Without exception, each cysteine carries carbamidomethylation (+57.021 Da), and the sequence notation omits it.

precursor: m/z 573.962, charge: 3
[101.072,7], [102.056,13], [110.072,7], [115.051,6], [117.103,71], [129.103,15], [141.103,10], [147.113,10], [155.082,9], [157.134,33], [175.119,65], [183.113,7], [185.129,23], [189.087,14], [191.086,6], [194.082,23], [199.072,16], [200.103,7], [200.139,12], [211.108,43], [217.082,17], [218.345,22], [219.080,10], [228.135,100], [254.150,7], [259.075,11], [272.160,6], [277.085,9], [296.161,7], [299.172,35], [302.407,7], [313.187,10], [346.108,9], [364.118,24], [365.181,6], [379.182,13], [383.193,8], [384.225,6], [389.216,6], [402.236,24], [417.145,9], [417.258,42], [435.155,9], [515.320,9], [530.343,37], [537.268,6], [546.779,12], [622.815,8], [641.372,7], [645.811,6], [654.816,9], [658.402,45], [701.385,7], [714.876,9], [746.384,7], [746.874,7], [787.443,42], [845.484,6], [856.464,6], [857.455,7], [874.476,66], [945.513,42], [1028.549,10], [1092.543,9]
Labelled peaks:
ion	m/z
y1	175.119
y2	417.258
y3	530.343
y4	658.402
y5	787.443
y6	874.476
y7	945.513
y8	1092.543
y8(2+)	546.779
y10(2+)	654.816
y12(2+)	746.874
b2	228.135
b3	299.172
y4-NH3	641.372
y6-H2O	856.464
y6-NH3	857.455
y8-CH4SO	1028.549
y10-CH4SO(2+)	622.815
y10-H2O(2+)	645.811
y12-CH4SO(2+)	714.876
b2-NH3	211.108
a2	200.139
int. AL-CO	157.134
int. AL	185.129
int. SE-CO	189.087
int. M[Oxidation]A-CO	191.086
int. SE-H2O	199.072
int. QA	200.103
int. SE	217.082
int. M[Oxidation]A	219.080
int. ALS-H2O	254.150
int. EM[Oxidation]-H2O	259.075
int. ALS	272.160
int. EM[Oxidation]	277.085
int. QAL	313.187
int. SEM[Oxidation]-H2O	346.108
int. SEM[Oxidation]	364.118
int. SEM[Oxidation]A	435.155
imm. Q	101.072
imm. E	102.056
Proposed peptide: VQALSEM[Oxidation]ASEQLK[GG]R
Confidence: almost certain
Calculated mass: 1718.8621 Da | Backbone bonds with an ion: 11 of 13 | Measured neutral mass: 1718.864 Da | Order not fixed by the main ion series: V1-Q2, S5-E6

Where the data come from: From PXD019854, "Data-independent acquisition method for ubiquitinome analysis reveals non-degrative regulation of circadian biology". The sample derives from Homo sapiens. Experimental condition: strain: U2OS; material: cells; treatment: MG132 (proteasome inhibitor); dose: 10 µM; time: 4 h; medium: DMEM with 10% fetal bovine serum; extract: diGly (K-ε-GG) antibody enrichment; fraction: pool P1. enzyme=trypsin. The peptide ions were fragmented by HCD; the mass spectrometer was Q Exactive.